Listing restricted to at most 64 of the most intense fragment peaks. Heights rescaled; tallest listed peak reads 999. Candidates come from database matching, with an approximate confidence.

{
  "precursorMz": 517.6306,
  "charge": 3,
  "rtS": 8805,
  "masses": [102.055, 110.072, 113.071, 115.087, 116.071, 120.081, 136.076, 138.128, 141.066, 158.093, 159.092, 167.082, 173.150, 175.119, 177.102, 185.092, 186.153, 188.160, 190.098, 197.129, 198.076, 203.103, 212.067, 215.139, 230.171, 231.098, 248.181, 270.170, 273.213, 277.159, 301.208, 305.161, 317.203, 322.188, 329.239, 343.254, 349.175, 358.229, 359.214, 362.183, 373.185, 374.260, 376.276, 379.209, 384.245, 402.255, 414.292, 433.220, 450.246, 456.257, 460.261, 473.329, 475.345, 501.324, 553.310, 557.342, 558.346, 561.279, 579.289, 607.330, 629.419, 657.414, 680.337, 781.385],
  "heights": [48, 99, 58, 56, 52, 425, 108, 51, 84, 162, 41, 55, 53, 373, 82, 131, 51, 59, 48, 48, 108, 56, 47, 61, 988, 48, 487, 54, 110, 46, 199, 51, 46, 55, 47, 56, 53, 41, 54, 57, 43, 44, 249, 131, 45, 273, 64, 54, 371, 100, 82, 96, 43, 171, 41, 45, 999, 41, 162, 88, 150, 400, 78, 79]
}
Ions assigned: [(102.06, "immonium E"), (120.08, "immonium F"), (158.09, "y1-NH3"), (175.12, "y1"), (185.09, "int(TT-H2O)"), (197.13, "int(LT-H2O)"), (203.10, "int(TT)"), (215.14, "int(LT)"), (230.17, "whole tag"), (231.10, "int(TE)"), (273.21, "a1"), (301.21, "b1"), (305.16, "y2-NH3"), (322.19, "y2"), (362.18, "y3-NH3"), (374.26, "a2"), (379.21, "y3"), (384.25, "b2-H2O"), (402.26, "b2"), (433.22, "y4-NH3"), (450.25, "y4"), (473.33, "a3"), (501.32, "b3"), (558.35, "b4"), (561.28, "y5-H2O"), (579.29, "y5"), (629.42, "a5"), (657.41, "b5"), (680.34, "y6"), (781.39, "y7")]
Call: [+229.1629]-ATVGVLTTEAGFR [secure]
Modified residues: a TMT 6/10/11-plex tag on the N-terminus | Chemical formula: C66[13C]4H116N17[15N]O21 | Calculated monoisotopic mass: 1549.8667 Da | Error: +2.1 ppm | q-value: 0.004 | Residues the ladder does not order: none

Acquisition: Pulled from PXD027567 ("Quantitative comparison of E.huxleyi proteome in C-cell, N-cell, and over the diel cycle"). Species sampled: Emiliania huxleyi. Protease used: trypsin. Precursors were fragmented using HCD; instrument: Q Exactive HF.